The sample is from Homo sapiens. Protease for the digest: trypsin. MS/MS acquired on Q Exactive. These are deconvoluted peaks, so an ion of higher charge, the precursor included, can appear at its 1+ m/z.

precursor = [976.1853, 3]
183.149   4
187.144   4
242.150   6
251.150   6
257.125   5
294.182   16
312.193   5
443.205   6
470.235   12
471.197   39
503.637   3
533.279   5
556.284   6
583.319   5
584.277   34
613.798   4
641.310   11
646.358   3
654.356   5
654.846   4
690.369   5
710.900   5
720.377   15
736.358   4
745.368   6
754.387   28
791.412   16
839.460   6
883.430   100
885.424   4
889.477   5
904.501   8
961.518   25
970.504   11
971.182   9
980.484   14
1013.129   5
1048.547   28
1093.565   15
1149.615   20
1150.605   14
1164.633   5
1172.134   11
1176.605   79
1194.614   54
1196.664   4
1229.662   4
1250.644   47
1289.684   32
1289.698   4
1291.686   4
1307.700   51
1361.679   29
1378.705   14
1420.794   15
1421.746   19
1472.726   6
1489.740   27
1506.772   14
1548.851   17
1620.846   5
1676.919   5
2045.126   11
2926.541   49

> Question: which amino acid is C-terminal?
N, that is, asparagine.

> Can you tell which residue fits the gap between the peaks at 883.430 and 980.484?
Difference 97.054, in line with proline (P) (residue mass 97.053).

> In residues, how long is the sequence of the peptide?
It contains 27 residues.

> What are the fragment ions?
883.430 = b8+, 1176.605 = b11-H2O+, 1194.614 = b11+, 1307.700 = b12+, 2926.541 = prec+, 1250.644 = y12+, 471.197 = b4+, 584.277 = b5+, 1289.684 = b12-H2O+, 1361.679 = y13-NH3+, 754.387 = b7+, 1048.547 = y10+, 1489.740 = y14-NH3+, 961.518 = y9+, 1149.615 = y11+, 1548.851 = b14+, 791.412 = y7+, 294.182 = internal PIT-H2O, 1420.794 = b13+, 1093.565 = b10+, 720.377 = y6+, 1506.772 = y14+, 980.484 = b9+, 1378.705 = y13+, 470.235 = y4+, 970.504 = prec-NH3+++, 1172.134 = y22++, 641.310 = b6+, 904.501 = y8+, 443.205 = a4+, 556.284 = a5+, 242.150 = internal LQ, 745.368 = y14-NH3++, 251.150 = internal HL, 654.356 = b12++, 257.125 = internal QQ, 583.319 = y5+, 312.193 = internal PIT, 710.900 = b13++, 889.477 = b16++, 1676.919 = b15+

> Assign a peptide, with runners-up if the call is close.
{"DFAHLGLEPITLLQQTTSGLAHLHSLN": 0.99}

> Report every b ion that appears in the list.
b4, b5, b6, b7, b8, b9, b10, b11, b12, b13, b14, b15 and b16.

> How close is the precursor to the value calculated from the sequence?
With a calculated m/z of 976.1856, the error comes to -0.3 ppm.

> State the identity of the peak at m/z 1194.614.
m/z 1194.614 is assigned as b11+, that is, the first 11 residues (DFAHLGLEPIT), charge 1+.